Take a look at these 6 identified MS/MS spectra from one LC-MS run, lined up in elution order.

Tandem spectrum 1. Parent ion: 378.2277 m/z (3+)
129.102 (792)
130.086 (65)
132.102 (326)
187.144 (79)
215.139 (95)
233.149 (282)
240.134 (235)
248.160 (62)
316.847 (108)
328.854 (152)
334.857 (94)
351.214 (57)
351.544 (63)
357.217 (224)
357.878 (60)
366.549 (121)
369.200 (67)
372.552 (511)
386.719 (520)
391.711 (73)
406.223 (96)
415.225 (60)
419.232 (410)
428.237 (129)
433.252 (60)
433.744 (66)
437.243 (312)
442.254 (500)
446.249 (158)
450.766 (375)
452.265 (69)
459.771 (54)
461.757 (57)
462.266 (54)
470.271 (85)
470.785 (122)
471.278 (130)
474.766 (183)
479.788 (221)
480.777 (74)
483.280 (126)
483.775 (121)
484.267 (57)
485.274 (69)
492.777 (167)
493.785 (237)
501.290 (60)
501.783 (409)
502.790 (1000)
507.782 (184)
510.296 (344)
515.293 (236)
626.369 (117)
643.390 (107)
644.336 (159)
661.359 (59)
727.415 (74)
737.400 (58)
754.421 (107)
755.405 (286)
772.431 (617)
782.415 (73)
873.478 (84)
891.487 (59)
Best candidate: KTREKEKTL (confident, 99%)
Molecular formula: C48H89N15O16; Explained intensity: 46%; Backbone bonds with an ion: 7 of 8; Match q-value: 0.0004
Fragment matches:
129.102 (792) (unknown)
130.086 (65) (unknown)
132.102 (326) (y1)
187.144 (79) (unknown)
215.139 (95) (y2-H2O)
233.149 (282) (y2)
240.134 (235) (unknown)
248.160 (62) (unknown)
316.847 (108) (unknown)
328.854 (152) (unknown)
334.857 (94) (unknown)
351.214 (57) (unknown)
351.544 (63) (unknown)
357.217 (224) (unknown)
357.878 (60) (unknown)
366.549 (121) (unknown)
369.200 (67) (unknown)
372.552 (511) (precursor-NH3+++)
386.719 (520) (b6++)
391.711 (73) (unknown)
406.223 (96) (unknown)
415.225 (60) (unknown)
419.232 (410) (unknown)
428.237 (129) (unknown)
433.252 (60) (unknown)
433.744 (66) (unknown)
437.243 (312) (unknown)
442.254 (500) (b7-NH3++)
446.249 (158) (unknown)
450.766 (375) (b7++)
452.265 (69) (y7++)
459.771 (54) (unknown)
461.757 (57) (unknown)
462.266 (54) (unknown)
470.271 (85) (unknown)
470.785 (122) (unknown)
471.278 (130) (unknown)
474.766 (183) (unknown)
479.788 (221) (unknown)
480.777 (74) (unknown)
483.280 (126) (unknown)
483.775 (121) (unknown)
484.267 (57) (unknown)
485.274 (69) (unknown)
492.777 (167) (b8-NH3++)
493.785 (237) (y8-H2O++)
501.290 (60) (b8++)
501.783 (409) (unknown)
502.790 (1000) (y8++)
507.782 (184) (unknown)
510.296 (344) (unknown)
515.293 (236) (b4)
626.369 (117) (unknown)
643.390 (107) (b5)
644.336 (159) (unknown)
661.359 (59) (unknown)
727.415 (74) (unknown)
737.400 (58) (unknown)
754.421 (107) (b6-H2O)
755.405 (286) (b6-NH3)
772.431 (617) (b6)
782.415 (73) (unknown)
873.478 (84) (unknown)
891.487 (59) (unknown)

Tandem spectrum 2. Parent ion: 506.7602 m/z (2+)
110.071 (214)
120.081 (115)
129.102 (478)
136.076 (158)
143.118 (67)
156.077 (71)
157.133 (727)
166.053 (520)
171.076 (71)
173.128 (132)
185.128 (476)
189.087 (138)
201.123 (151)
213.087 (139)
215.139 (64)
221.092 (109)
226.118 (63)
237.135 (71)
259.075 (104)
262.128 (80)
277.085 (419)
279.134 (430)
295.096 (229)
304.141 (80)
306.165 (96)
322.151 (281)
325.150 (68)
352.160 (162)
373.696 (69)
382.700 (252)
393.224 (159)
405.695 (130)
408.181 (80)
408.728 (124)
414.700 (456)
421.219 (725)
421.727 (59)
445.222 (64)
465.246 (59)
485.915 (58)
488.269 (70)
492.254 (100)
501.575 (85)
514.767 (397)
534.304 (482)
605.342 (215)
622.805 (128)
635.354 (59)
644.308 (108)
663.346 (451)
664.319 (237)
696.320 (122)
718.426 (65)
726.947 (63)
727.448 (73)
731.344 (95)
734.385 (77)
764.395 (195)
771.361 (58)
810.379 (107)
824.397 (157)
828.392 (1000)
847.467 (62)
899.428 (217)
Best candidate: IAPSHVIEM(+15.99) (confident, 99%)
Molecular formula: C44H73N11O14S; Explained intensity: 61%; Backbone bonds with an ion: 7 of 8; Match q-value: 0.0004; Protein: RNA-binding protein 33 (RBM33, Q96EV2); Organism: Homo sapiens
Fragment matches:
110.071 (214) (imm(H))
120.081 (115) (unknown)
129.102 (478) (unknown)
136.076 (158) (unknown)
143.118 (67) (unknown)
156.077 (71) (unknown)
157.133 (727) (a2)
166.053 (520) (y1)
171.076 (71) (unknown)
173.128 (132) (unknown)
185.128 (476) (b2)
189.087 (138) (unknown)
201.123 (151) (unknown)
213.087 (139) (unknown)
215.139 (64) (unknown)
221.092 (109) (unknown)
226.118 (63) (unknown)
237.135 (71) (internal-HV)
259.075 (104) (unknown)
262.128 (80) (unknown)
277.085 (419) (y2-H2O)
279.134 (430) (unknown)
295.096 (229) (y2)
304.141 (80) (internal-PSH-H2O)
306.165 (96) (unknown)
322.151 (281) (internal-PSH)
325.150 (68) (unknown)
352.160 (162) (unknown)
373.696 (69) (unknown)
382.700 (252) (y7-CH4SO++)
393.224 (159) (unknown)
405.695 (130) (y7-H2O++)
408.181 (80) (y3)
408.728 (124) (unknown)
414.700 (456) (y7++)
421.219 (725) (internal-PSHV)
421.727 (59) (unknown)
445.222 (64) (unknown)
465.246 (59) (unknown)
485.915 (58) (unknown)
488.269 (70) (unknown)
492.254 (100) (unknown)
501.575 (85) (unknown)
514.767 (397) (unknown)
534.304 (482) (internal-PSHVI)
605.342 (215) (b6)
622.805 (128) (unknown)
635.354 (59) (unknown)
644.308 (108) (y5)
663.346 (451) (internal-PSHVIE)
664.319 (237) (unknown)
696.320 (122) (unknown)
718.426 (65) (b7)
726.947 (63) (unknown)
727.448 (73) (unknown)
731.344 (95) (y6)
734.385 (77) (unknown)
764.395 (195) (y7-CH4SO)
771.361 (58) (unknown)
810.379 (107) (y7-H2O)
824.397 (157) (unknown)
828.392 (1000) (y7)
847.467 (62) (b8)
899.428 (217) (y8)

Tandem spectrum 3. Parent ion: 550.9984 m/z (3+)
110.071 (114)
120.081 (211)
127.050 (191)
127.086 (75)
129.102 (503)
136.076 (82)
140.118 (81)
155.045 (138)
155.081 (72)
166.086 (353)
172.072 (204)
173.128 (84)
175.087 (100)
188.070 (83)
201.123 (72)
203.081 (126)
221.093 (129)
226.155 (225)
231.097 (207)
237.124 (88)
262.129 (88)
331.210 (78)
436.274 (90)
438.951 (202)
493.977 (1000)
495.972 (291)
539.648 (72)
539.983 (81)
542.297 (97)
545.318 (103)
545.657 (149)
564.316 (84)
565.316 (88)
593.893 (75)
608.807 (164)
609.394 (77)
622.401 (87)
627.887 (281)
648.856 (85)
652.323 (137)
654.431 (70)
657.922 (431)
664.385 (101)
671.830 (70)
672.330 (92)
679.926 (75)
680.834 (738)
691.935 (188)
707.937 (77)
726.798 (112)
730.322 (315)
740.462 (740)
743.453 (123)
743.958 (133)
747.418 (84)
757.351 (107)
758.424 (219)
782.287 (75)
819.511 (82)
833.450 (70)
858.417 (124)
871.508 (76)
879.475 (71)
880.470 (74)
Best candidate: GNPKVKAHGKKVLGAF (fairly confident, 90%)
Molecular formula: C76H127N23O18; Explained intensity: 37%; Backbone bonds with an ion: 6 of 15; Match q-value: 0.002
Fragment matches:
110.071 (114) (imm(H))
120.081 (211) (imm(F))
127.050 (191) (unknown)
127.086 (75) (unknown)
129.102 (503) (unknown)
136.076 (82) (unknown)
140.118 (81) (unknown)
155.045 (138) (b2-NH3)
155.081 (72) (unknown)
166.086 (353) (y1)
172.072 (204) (b2)
173.128 (84) (unknown)
175.087 (100) (unknown)
188.070 (83) (unknown)
201.123 (72) (unknown)
203.081 (126) (unknown)
221.093 (129) (unknown)
226.155 (225) (unknown)
231.097 (207) (unknown)
237.124 (88) (y2)
262.129 (88) (unknown)
331.210 (78) (unknown)
436.274 (90) (unknown)
438.951 (202) (unknown)
493.977 (1000) (y14+++)
495.972 (291) (unknown)
539.648 (72) (unknown)
539.983 (81) (unknown)
542.297 (97) (unknown)
545.318 (103) (precursor-NH3+++)
545.657 (149) (precursor-NH3+++ 13C)
564.316 (84) (unknown)
565.316 (88) (unknown)
593.893 (75) (unknown)
608.807 (164) (unknown)
609.394 (77) (unknown)
622.401 (87) (unknown)
627.887 (281) (y12++)
648.856 (85) (unknown)
652.323 (137) (unknown)
654.431 (70) (unknown)
657.922 (431) (unknown)
664.385 (101) (unknown)
671.830 (70) (unknown)
672.330 (92) (unknown)
679.926 (75) (unknown)
680.834 (738) (unknown)
691.935 (188) (y13++)
707.937 (77) (b14++)
726.798 (112) (unknown)
730.322 (315) (unknown)
740.462 (740) (y14++)
743.453 (123) (b15++)
743.958 (133) (b15++ 13C)
747.418 (84) (unknown)
757.351 (107) (unknown)
758.424 (219) (unknown)
782.287 (75) (unknown)
819.511 (82) (y8)
833.450 (70) (unknown)
858.417 (124) (unknown)
871.508 (76) (unknown)
879.475 (71) (unknown)
880.470 (74) (unknown)

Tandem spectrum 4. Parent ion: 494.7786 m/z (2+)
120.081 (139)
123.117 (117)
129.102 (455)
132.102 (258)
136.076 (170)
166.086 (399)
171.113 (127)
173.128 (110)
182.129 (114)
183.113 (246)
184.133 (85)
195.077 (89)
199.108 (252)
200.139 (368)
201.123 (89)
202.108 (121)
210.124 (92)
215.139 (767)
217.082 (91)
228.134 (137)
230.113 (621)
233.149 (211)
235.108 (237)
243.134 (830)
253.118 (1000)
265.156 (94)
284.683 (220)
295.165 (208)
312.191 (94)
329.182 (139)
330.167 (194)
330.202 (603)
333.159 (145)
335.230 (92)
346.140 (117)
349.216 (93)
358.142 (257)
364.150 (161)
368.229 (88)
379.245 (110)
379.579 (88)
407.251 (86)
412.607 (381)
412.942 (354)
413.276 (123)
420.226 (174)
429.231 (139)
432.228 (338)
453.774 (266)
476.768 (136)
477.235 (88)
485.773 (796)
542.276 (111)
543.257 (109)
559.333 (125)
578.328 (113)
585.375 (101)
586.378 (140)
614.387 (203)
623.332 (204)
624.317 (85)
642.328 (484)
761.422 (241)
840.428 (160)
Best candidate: QVM(+15.99)GKVPTI (confident, 99%)
Molecular formula: C43H77N11O13S; Explained intensity: 38%; Backbone bonds with an ion: 5 of 8; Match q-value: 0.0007; Protein: Adenylyl cyclase-associated protein 1 (CAP1, Q01518); Organism: Homo sapiens
Fragment matches:
120.081 (139) (unknown)
123.117 (117) (unknown)
129.102 (455) (unknown)
132.102 (258) (y1)
136.076 (170) (unknown)
166.086 (399) (unknown)
171.113 (127) (unknown)
173.128 (110) (unknown)
182.129 (114) (unknown)
183.113 (246) (unknown)
184.133 (85) (unknown)
195.077 (89) (unknown)
199.108 (252) (unknown)
200.139 (368) (a2)
201.123 (89) (unknown)
202.108 (121) (unknown)
210.124 (92) (b2-H2O)
215.139 (767) (y2-H2O)
217.082 (91) (unknown)
228.134 (137) (b2)
230.113 (621) (unknown)
233.149 (211) (y2)
235.108 (237) (unknown)
243.134 (830) (unknown)
253.118 (1000) (unknown)
265.156 (94) (unknown)
284.683 (220) (unknown)
295.165 (208) (unknown)
312.191 (94) (y3-H2O)
329.182 (139) (unknown)
330.167 (194) (unknown)
330.202 (603) (y3)
333.159 (145) (internal-M(+15.99)GK)
335.230 (92) (unknown)
346.140 (117) (unknown)
349.216 (93) (unknown)
358.142 (257) (b3-NH3)
364.150 (161) (unknown)
368.229 (88) (unknown)
379.245 (110) (unknown)
379.579 (88) (unknown)
407.251 (86) (unknown)
412.607 (381) (unknown)
412.942 (354) (unknown)
413.276 (123) (unknown)
420.226 (174) (b8-H2O++)
429.231 (139) (b8++)
432.228 (338) (internal-VM(+15.99)GK)
453.774 (266) (unknown)
476.768 (136) (unknown)
477.235 (88) (unknown)
485.773 (796) (precursor-H2O++)
542.276 (111) (b5-H2O)
543.257 (109) (b5-NH3)
559.333 (125) (unknown)
578.328 (113) (unknown)
585.375 (101) (unknown)
586.378 (140) (unknown)
614.387 (203) (y6)
623.332 (204) (unknown)
624.317 (85) (unknown)
642.328 (484) (b6-NH3)
761.422 (241) (y7)
840.428 (160) (b8-NH3)

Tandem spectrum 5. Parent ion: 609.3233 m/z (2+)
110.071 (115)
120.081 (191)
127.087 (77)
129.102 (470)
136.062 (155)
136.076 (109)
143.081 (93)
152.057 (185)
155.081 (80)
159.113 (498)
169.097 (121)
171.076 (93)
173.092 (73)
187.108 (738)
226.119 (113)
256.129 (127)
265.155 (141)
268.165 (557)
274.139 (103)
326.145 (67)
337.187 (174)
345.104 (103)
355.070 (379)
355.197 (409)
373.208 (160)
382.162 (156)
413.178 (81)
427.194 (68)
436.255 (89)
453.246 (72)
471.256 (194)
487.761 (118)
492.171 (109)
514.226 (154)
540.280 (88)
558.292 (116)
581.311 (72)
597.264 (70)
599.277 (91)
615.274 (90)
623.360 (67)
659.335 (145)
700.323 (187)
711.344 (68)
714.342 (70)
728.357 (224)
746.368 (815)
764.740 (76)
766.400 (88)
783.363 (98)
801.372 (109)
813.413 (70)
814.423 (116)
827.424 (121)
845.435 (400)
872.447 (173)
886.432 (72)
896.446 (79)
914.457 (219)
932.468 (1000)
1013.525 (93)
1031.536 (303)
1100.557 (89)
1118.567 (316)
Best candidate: VSVSVSTSHTTI (confident, 99%)
Molecular formula: C51H88N14O20; Explained intensity: 61%; Backbone bonds with an ion: 8 of 11; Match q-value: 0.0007; Protein: Keratin, type II cytoskeletal 1 (KRT1, P04264); Organism: Homo sapiens
Fragment matches:
110.071 (115) (imm(H))
120.081 (191) (unknown)
127.087 (77) (unknown)
129.102 (470) (unknown)
136.062 (155) (unknown)
136.076 (109) (unknown)
143.081 (93) (unknown)
152.057 (185) (unknown)
155.081 (80) (unknown)
159.113 (498) (a2)
169.097 (121) (b2-H2O)
171.076 (93) (unknown)
173.092 (73) (unknown)
187.108 (738) (b2)
226.119 (113) (unknown)
256.129 (127) (internal-SVS-H2O)
265.155 (141) (unknown)
268.165 (557) (b3-H2O)
274.139 (103) (internal-SVS)
326.145 (67) (internal-TSH)
337.187 (174) (unknown)
345.104 (103) (unknown)
355.070 (379) (unknown)
355.197 (409) (b4-H2O)
373.208 (160) (b4)
382.162 (156) (unknown)
413.178 (81) (internal-STSH)
427.194 (68) (internal-TSHT)
436.255 (89) (unknown)
453.246 (72) (y4-H2O)
471.256 (194) (y4)
487.761 (118) (unknown)
492.171 (109) (unknown)
514.226 (154) (unknown)
540.280 (88) (y5-H2O)
558.292 (116) (y5)
581.311 (72) (unknown)
597.264 (70) (unknown)
599.277 (91) (unknown)
615.274 (90) (unknown)
623.360 (67) (unknown)
659.335 (145) (y6)
700.323 (187) (unknown)
711.344 (68) (unknown)
714.342 (70) (unknown)
728.357 (224) (y7-H2O)
746.368 (815) (y7)
764.740 (76) (unknown)
766.400 (88) (unknown)
783.363 (98) (unknown)
801.372 (109) (unknown)
813.413 (70) (unknown)
814.423 (116) (unknown)
827.424 (121) (y8-H2O)
845.435 (400) (y8)
872.447 (173) (unknown)
886.432 (72) (unknown)
896.446 (79) (unknown)
914.457 (219) (y9-H2O)
932.468 (1000) (y9)
1013.525 (93) (y10-H2O)
1031.536 (303) (y10)
1100.557 (89) (y11-H2O)
1118.567 (316) (y11)

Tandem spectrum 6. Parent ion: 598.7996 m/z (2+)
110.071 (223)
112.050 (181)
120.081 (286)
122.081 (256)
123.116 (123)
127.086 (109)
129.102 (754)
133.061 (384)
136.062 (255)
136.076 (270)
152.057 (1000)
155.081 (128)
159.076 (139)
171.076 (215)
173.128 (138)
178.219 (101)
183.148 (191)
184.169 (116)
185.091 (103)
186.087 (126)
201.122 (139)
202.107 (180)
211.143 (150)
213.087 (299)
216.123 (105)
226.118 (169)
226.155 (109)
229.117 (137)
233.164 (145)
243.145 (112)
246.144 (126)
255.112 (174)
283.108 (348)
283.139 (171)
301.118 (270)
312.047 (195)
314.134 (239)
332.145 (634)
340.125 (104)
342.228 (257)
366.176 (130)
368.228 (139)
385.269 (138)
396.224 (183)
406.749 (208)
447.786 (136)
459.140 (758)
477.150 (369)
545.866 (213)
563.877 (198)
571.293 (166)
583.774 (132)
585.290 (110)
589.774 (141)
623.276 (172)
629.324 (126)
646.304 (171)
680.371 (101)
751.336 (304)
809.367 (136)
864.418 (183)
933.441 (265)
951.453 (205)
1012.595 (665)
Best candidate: DLHEQQLSLN (confident, 99%)
Molecular formula: C50H81N15O19; Explained intensity: 16%; Backbone bonds with an ion: 7 of 9; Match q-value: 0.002; Protein: NAD kinase 2, mitochondrial (NADK2, Q4G0N4); Organism: Homo sapiens
Fragment matches:
110.071 (223) (imm(H))
112.050 (181) (unknown)
120.081 (286) (unknown)
122.081 (256) (unknown)
123.116 (123) (unknown)
127.086 (109) (unknown)
129.102 (754) (unknown)
133.061 (384) (y1)
136.062 (255) (unknown)
136.076 (270) (unknown)
152.057 (1000) (unknown)
155.081 (128) (unknown)
159.076 (139) (unknown)
171.076 (215) (unknown)
173.128 (138) (unknown)
178.219 (101) (unknown)
183.148 (191) (unknown)
184.169 (116) (unknown)
185.091 (103) (unknown)
186.087 (126) (unknown)
201.122 (139) (a2)
202.107 (180) (unknown)
211.143 (150) (unknown)
213.087 (299) (unknown)
216.123 (105) (unknown)
226.118 (169) (unknown)
226.155 (109) (unknown)
229.117 (137) (b2)
233.164 (145) (unknown)
243.145 (112) (unknown)
246.144 (126) (y2)
255.112 (174) (unknown)
283.108 (348) (unknown)
283.139 (171) (unknown)
301.118 (270) (unknown)
312.047 (195) (unknown)
314.134 (239) (unknown)
332.145 (634) (unknown)
340.125 (104) (unknown)
342.228 (257) (unknown)
366.176 (130) (b3)
368.228 (139) (unknown)
385.269 (138) (unknown)
396.224 (183) (unknown)
406.749 (208) (unknown)
447.786 (136) (unknown)
459.140 (758) (unknown)
477.150 (369) (unknown)
545.866 (213) (unknown)
563.877 (198) (unknown)
571.293 (166) (unknown)
583.774 (132) (unknown)
585.290 (110) (unknown)
589.774 (141) (unknown)
623.276 (172) (b5)
629.324 (126) (unknown)
646.304 (171) (unknown)
680.371 (101) (unknown)
751.336 (304) (b6)
809.367 (136) (unknown)
864.418 (183) (b7)
933.441 (265) (b8-H2O)
951.453 (205) (b8)
1012.595 (665) (unknown)

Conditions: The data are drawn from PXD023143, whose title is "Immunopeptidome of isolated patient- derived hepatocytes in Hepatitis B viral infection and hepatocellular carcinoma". The analysed material came from Homo sapiens. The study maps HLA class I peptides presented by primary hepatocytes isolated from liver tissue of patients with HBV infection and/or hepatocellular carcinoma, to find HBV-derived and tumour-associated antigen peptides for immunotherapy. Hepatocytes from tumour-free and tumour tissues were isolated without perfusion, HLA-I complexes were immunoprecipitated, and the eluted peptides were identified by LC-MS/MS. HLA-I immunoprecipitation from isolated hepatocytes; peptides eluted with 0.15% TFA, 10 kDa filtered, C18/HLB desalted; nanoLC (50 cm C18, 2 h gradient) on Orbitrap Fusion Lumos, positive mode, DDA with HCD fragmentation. The sample: extract: HLA-I bound peptides (immunoprecipitation). The peptides were analyzed without enzymatic digestion. Mass spectrometer: Orbitrap Fusion Lumos. Fragmentation method: HCD.